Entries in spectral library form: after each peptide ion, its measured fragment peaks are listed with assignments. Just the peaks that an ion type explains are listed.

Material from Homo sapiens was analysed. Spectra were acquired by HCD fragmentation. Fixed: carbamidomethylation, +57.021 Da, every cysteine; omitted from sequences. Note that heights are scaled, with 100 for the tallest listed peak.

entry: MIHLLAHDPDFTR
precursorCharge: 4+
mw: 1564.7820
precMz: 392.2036
peaks:
  - [104.054, 10, "M immonium"]
  - [110.072, 40, "H immonium"]
  - [120.081, 100, "F immonium"]
  - [158.093, 3, "y1-NH3"]
  - [175.119, 15, "y1"]
  - [181.109, 3, "internal AH-CO"]
  - [185.092, 3, "internal DP-CO"]
  - [209.103, 5, "internal AH"]
  - [213.087, 4, "internal DP"]
  - [217.137, 5, "a2"]
  - [223.156, 5, "internal IH-CO"]
  - [251.151, 15, "internal IH"]
  - [253.094, 7, "internal HD"]
  - [276.167, 15, "y2"]
  - [318.162, 10, "y5^2"]
  - [322.188, 29, "internal LAH"]
  - [324.131, 5, "internal AHD"]
  - [364.235, 4, "internal IHL"]
  - [382.191, 6, "b3"]
  - [423.236, 22, "y3"]
  - [435.272, 5, "internal HLLA"]
  - [437.216, 5, "internal LAHD"]
  - [441.227, 5, "y11^3"]
  - [444.205, 6, "y7^2"]
  - [479.723, 5, "y8^2"]
  - [538.264, 11, "y4"]
  - [592.807, 4, "y10^2"]
  - [617.304, 4, "y5-H2O"]
  - [635.316, 30, "y5"]
  - [750.343, 5, "y6"]
Estimated confidence: confident

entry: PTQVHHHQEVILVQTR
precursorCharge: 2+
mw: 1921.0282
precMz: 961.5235
peaks:
  - [110.072, 7, "H immonium"]
  - [175.119, 13, "y1"]
  - [275.125, 10, "internal HH"]
  - [276.167, 9, "y2"]
  - [309.155, 8, "b3-H2O"]
  - [327.166, 16, "b3"]
  - [398.240, 8, "a4"]
  - [404.225, 31, "y3"]
  - [426.234, 28, "b4"]
  - [503.294, 19, "y4"]
  - [535.298, 17, "a5"]
  - [545.284, 3, "b5-H2O"]
  - [563.294, 56, "b5"]
  - [616.378, 26, "y5"]
  - [672.358, 17, "a6"]
  - [680.378, 9, "y11^2"]
  - [680.880, 9, "y11^2 isotope"]
  - [682.344, 4, "b6-H2O"]
  - [700.352, 58, "b6"]
  - [729.461, 13, "y6"]
  - [739.903, 6, "y12-H2O^2"]
  - [748.908, 46, "y12^2"]
  - [798.441, 15, "y13^2"]
  - [809.418, 7, "a7"]
  - [828.532, 13, "y7"]
  - [837.411, 26, "b7"]
  - [853.464, 3, "y14-H2O^2"]
  - [853.964, 8, "y14-NH3^2"]
  - [862.472, 8, "y14^2"]
  - [903.992, 7, "y15-H2O^2"]
  - [912.994, 11, "y15^2"]
  - [952.517, 100, "prec-H2O^2"]
  - [957.572, 19, "y8"]
  - [965.470, 9, "b8"]
  - [1085.631, 38, "y9"]
  - [1094.515, 9, "b9"]
  - [1193.582, 9, "b10"]
  - [1222.690, 100, "y10"]
  - [1306.668, 17, "b11"]
  - [1359.749, 70, "y11"]
  - [1419.745, 3, "b12"]
  - [1496.803, 22, "y12"]
  - [1518.818, 14, "b13"]
Estimated confidence: confident

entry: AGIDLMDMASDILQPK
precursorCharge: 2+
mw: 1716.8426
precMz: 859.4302
peaks:
  - [101.072, 7, "a2"]
  - [104.053, 11, "M immonium"]
  - [129.103, 15, "y1-H2O"]
  - [143.118, 9, "internal GI-CO"]
  - [147.113, 16, "y1"]
  - [171.114, 7, "internal GI"]
  - [201.124, 16, "internal ID-CO"]
  - [214.155, 7, "a3"]
  - [226.156, 11, "y2-H2O"]
  - [229.119, 31, "internal ID"]
  - [242.150, 24, "b3"]
  - [244.166, 99, "y2"]
  - [247.076, 7, "internal MD"]
  - [286.140, 21, "internal GID"]
  - [339.167, 9, "b4-H2O"]
  - [342.202, 11, "internal IDL"]
  - [354.215, 19, "y3-H2O"]
  - [355.198, 21, "y3-NH3"]
  - [357.178, 100, "b4"]
  - [360.160, 10, "internal DLM"]
  - [372.225, 21, "y3"]
  - [429.236, 6, "internal SDIL"]
  - [442.267, 36, "a5"]
  - [470.262, 28, "b5"]
  - [475.187, 7, "internal DLMD"]
  - [485.310, 21, "y4"]
  - [550.272, 8, "y10-H2O^2"]
  - [573.309, 7, "a6"]
  - [598.394, 19, "y5"]
  - [601.305, 8, "b6"]
  - [713.421, 11, "y6"]
  - [716.332, 11, "b7"]
  - [800.452, 36, "y7"]
  - [871.489, 53, "y8"]
  - [1002.530, 36, "y9"]
  - [1117.558, 83, "y10"]
  - [1248.598, 72, "y11"]
  - [1361.683, 18, "y12"]
  - [1476.709, 16, "y13"]
Estimated confidence: confident

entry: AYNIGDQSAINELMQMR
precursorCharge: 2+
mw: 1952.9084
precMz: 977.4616
peaks:
  - [101.072, 18, "Q immonium"]
  - [136.076, 39, "Y immonium"]
  - [143.118, 8, "internal IG-CO"]
  - [157.134, 7, "internal AI-CO"]
  - [171.113, 8, "internal IG"]
  - [175.119, 48, "y1"]
  - [185.129, 18, "internal AI"]
  - [200.139, 34, "internal NI-CO"]
  - [207.113, 41, "a2"]
  - [216.098, 8, "internal QS"]
  - [228.135, 16, "internal NI"]
  - [235.108, 45, "b2"]
  - [278.114, 17, "internal YN"]
  - [306.160, 18, "y2"]
  - [349.151, 100, "b3"]
  - [434.218, 20, "y3"]
  - [565.260, 35, "y4"]
  - [678.344, 21, "y5"]
  - [921.427, 75, "y7"]
  - [968.463, 17, "prec-H2O^2"]
  - [1034.515, 46, "y8"]
  - [1105.555, 44, "y9"]
  - [1192.585, 60, "y10"]
  - [1303.618, 10, "y11-NH3"]
  - [1320.644, 19, "y11"]
  - [1321.641, 23, "y11 isotope"]
  - [1435.670, 29, "y12"]
  - [1492.689, 82, "y13"]
Estimated confidence: confident